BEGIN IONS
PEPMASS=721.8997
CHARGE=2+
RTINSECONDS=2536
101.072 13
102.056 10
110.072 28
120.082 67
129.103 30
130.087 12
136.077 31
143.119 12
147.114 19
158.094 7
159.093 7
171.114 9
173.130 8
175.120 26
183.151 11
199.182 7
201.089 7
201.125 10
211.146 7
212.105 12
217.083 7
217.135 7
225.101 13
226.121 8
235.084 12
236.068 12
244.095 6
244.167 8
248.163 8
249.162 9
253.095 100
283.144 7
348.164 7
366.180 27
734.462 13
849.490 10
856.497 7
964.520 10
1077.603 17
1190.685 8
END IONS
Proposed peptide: DHIIDDVISFIR
Confidence: very high
Modifications: none; Theoretical neutral mass: 1441.7565 Da; Mass error: +19.6 ppm; Matched intensity: 57%; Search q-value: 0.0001; From protein: Complement component C9 (C9, Q62930); Location: 427-438; Stretches of unproven order: D1-H2, V7-I11
Labelled peaks: {"immonium H": 110.072, "immonium F": 120.082, "y1-NH3": 158.094, "internal IS-CO": 173.130, "y1": 175.120, "internal IS": 201.125, "a2": 225.101, "b2-H2O": 235.084, "b2": 253.095, "b3": 366.180, "y6": 734.462, "y7": 849.490, "y8": 964.520, "y9": 1077.603, "y10": 1190.685}

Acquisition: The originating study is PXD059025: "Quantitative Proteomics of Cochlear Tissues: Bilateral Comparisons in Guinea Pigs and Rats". Species listed for the study: Rattus norvegicus and Cavia porcellus. Sample conditions: run type: fraction series; material: cochlea (whole tissue); health: healthy; extract: SDS-PAGE in-gel trypsin digest; fraction: gel slice 4. The proteins underwent trypsin digestion. Measured on Q Exactive (HCD).